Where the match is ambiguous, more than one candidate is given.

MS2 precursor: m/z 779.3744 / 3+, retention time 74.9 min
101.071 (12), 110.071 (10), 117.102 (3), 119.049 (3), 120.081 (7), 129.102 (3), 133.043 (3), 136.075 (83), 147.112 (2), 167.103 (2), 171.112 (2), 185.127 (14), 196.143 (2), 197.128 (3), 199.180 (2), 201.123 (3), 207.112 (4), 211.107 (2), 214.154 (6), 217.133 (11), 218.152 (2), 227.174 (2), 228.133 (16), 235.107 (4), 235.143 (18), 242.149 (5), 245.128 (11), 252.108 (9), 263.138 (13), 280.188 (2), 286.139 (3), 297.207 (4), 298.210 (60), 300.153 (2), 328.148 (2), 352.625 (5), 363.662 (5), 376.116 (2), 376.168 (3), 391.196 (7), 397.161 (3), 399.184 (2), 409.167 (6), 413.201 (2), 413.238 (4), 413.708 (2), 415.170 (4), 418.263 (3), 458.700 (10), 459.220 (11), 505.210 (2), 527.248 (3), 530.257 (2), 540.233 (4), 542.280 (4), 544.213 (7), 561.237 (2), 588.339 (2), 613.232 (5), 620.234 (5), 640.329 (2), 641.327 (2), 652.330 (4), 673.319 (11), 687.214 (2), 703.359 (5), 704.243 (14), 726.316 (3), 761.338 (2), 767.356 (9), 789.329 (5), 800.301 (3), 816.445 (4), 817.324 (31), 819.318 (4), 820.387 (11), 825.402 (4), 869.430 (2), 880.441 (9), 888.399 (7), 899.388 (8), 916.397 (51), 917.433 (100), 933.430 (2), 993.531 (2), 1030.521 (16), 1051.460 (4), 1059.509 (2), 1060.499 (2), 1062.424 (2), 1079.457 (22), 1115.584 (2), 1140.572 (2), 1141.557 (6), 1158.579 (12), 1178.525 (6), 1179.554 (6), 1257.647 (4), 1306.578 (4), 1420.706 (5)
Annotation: {"y1": 185.127, "y2": 298.210, "y3": 413.238, "y4": 542.280, "y5": 673.319, "y6": 820.387, "y7": 917.433, "y7++": 459.220, "y8": 1030.521, "y9": 1158.579, "y10": 1257.647, "y11": 1420.706, "b2": 252.108, "b3": 415.170, "b4": 544.213, "b5": 704.243, "b5++": 352.625, "b6": 817.324, "b6++": 409.167, "b7": 916.397, "b7++": 458.700, "b8": 1079.457, "b8++": 540.233, "b9": 1178.525, "b10": 1306.578, "y9-H2O": 1140.572, "y9-NH3": 1141.557, "b3-H2O": 397.161, "b5-NH3": 687.214, "b6-NH3": 800.301, "b8-NH3": 1062.424, "a6": 789.329, "a7": 888.399, "a8": 1051.460, "internal QL-CO": 214.154, "internal PF-CO": 217.133, "internal VQ": 228.133, "internal VY-CO": 235.143, "internal QL": 242.149, "internal PF": 245.128, "internal VY": 263.138, "internal MED": 376.116, "internal PFM": 376.168, "internal YVQ": 391.196, "internal PFME": 505.210, "internal PFMED": 620.234, "immonium Q": 101.071, "immonium H": 110.071, "immonium F": 120.081, "immonium C(cam)": 133.043, "immonium Y": 136.075}
Sequences that fit:
#1 HNYEC(cam)LVYVQLPFMEDLR(+10) (prob. 99%)
Mods: carbamidomethylation on C5 and a heavy SILAC label on R18
Monoisotopic mass: 2335.1005 Da
Precursor mass error: +0.4 ppm
Explained intensity: 82%
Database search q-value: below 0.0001
Protein: X-ray repair cross-complementing protein 5 (XRCC5, P13010)
Residues: 414-431
Protein's organism: Homo sapiens
Order not fixed by the main ion series: H1-N2

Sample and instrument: Species: Homo sapiens. Experimental condition: strain: HEK293T; material: nuclear extract pull-down; extract: mononucleosome pull-down, in-gel digest; bait: H2AK119ub1 mononucleosome and unmodified H2A mononucleosome mixed. The digesting enzyme was trypsin. Setup: Q Exactive, HCD.